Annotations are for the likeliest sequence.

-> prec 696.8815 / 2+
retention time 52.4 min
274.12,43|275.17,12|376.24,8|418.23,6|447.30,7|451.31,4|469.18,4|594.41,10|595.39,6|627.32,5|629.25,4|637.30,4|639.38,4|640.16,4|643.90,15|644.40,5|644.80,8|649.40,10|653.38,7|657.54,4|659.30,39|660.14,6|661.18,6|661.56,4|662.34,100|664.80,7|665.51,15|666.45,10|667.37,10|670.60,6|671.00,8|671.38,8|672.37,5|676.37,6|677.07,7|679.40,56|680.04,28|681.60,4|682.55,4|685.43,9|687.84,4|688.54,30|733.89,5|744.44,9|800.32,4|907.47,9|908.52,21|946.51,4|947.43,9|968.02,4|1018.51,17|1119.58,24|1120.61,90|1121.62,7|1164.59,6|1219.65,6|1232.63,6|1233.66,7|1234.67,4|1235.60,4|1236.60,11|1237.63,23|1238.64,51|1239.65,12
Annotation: {"y2": 274.12, "b1": 376.24, "b2": 447.30, "y4-NH3": 469.18, "b3": 594.41, "y6-H2O": 653.38, "b4": 665.51, "y6": 671.38, "parent-H2O²⁺": 687.84, "b7": 907.47, "y9": 946.51, "b9": 1119.58}
Best candidate: (+304.21)-AAFAGGQPDVR (favoured)

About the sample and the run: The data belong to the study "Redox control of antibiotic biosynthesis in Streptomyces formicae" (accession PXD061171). Sample species: Streptomyces formicae. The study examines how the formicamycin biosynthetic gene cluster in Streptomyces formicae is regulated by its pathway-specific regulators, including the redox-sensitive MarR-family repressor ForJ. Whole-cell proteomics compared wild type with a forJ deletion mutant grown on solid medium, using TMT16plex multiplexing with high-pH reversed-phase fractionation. Proteins were proteolysed with trypsin. Recorded with CID fragmentation (instrument: Orbitrap Eclipse). The fragment scans are low resolution (about ±0.5 m/z).